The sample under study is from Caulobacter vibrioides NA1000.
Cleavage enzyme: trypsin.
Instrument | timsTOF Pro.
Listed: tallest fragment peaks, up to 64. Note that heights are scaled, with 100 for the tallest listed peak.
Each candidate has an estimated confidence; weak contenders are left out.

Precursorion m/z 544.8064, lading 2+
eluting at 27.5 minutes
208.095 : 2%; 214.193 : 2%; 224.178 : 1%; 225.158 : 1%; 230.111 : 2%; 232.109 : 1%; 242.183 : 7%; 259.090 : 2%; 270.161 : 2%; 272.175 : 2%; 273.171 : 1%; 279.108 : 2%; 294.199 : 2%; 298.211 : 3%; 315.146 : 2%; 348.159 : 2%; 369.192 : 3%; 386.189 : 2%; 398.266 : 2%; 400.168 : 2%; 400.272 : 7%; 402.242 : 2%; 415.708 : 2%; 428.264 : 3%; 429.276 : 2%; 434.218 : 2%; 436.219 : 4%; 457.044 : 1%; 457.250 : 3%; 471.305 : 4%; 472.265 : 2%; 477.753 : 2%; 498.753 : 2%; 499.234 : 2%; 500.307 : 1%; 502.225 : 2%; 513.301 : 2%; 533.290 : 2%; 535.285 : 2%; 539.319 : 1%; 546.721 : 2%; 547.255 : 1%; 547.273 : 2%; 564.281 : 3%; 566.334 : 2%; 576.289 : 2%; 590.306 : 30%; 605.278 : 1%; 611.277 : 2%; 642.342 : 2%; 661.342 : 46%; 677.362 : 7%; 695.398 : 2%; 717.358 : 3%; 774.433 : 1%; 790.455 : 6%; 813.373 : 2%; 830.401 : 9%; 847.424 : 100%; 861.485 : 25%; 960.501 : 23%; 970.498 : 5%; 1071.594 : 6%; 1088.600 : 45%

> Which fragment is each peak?
214.193  a2
224.178  b2-H2O
225.158  b2-NH3
242.183  b2
315.146  WAG internal
400.272  a3
415.708  y7-NH3++
428.264  b3
434.218  y3
533.290  y4
590.306  y5
661.342  y6
830.401  y7-NH3
847.424  y7
960.501  y8
1088.600  precursor

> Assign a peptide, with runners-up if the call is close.
KIWAGVQMR [0.99]
Probable co-eluting peptide: TQALIQASMK (2+, m/z 545.80): b2 230.111, y4 436.219, y5 564.281, y6 677.362, y8 861.485